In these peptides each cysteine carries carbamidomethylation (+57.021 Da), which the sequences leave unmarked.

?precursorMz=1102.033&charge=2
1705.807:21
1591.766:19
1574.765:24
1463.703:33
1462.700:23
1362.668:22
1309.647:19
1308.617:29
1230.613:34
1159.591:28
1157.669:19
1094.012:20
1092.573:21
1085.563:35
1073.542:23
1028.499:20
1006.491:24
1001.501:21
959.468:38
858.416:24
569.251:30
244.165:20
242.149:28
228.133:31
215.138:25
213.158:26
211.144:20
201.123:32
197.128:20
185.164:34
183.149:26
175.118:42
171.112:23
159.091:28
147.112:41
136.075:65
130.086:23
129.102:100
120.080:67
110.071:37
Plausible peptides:
1) IQQENQTMASITFQNFFR | 0.90
Molecular formula: C97H147N27O30S
Monoisotopic mass: 2202.0528 Da
Share of listed intensity explained: 26%
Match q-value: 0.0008
Residues the ladder does not order: I1-Q2, Q3-Q6, T7-M8, S10-I11, F13-F17
Labelled peaks: 175.12 -> y1 +R; 858.42 -> y6; 959.47 -> y7 +T; 1159.59 -> y9 +SI; 1230.61 -> y10 +A; 1462.70 -> y12 +TM; 242.15 -> b2 +IQ; 120.08 -> imm(F); 1463.70 -> y12 isotope

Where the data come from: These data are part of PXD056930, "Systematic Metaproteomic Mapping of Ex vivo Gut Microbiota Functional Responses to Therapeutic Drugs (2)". Sample details: organism: human gut metagenome; material: feces (ex vivo cultured gut microbiota). Enzyme used for proteolysis: trypsin. The instrument was Orbitrap Exploris 480, and the fragmentation method was HCD.